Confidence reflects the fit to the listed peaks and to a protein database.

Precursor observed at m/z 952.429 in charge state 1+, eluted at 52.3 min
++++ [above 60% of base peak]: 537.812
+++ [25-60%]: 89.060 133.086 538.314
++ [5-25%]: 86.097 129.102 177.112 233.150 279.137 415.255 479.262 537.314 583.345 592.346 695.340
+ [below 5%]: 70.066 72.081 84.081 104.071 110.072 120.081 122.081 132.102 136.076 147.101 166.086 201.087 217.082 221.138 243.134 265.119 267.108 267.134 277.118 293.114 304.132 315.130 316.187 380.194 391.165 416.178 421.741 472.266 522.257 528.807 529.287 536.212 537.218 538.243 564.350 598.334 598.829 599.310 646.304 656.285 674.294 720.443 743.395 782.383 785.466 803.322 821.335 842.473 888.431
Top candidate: AETESGVM[Oxidation]L, probability 0.90
Modifications: oxidation on M8 | Chemical formula: C38H65N9O17S | Theoretical neutral mass: 951.4219 Da | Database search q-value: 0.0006 | Measured neutral mass: 951.422 Da | Order not fixed by the main ion series: A1-E2, T3-E4, S5-V7
Fragment matches: [(72.081, "Imm-V"), (86.097, "Imm-L/I"), (132.102, "y1+"), (201.087, "b2+"), (279.137, "y2+"), (522.257, "y5+"), (646.304, "a7+"), (656.285, "b7-H2O+"), (674.294, "b7+"), (803.322, "b8-H2O+"), (821.335, "b8+"), (888.431, "precursor-CH4SO+")]

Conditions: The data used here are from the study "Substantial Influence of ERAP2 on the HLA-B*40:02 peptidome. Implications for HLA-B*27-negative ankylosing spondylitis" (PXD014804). Origin (species): Homo sapiens. Sample conditions: strain: HMy2.C1R transfected with HLA-B*40:02; material: B lymphoblastoid cells; extract: HLA class I-bound peptides (W6/32 immunoaffinity, acid elution). Undigested sample; no protease applied. Instrument = Q Exactive; fragmentation = HCD.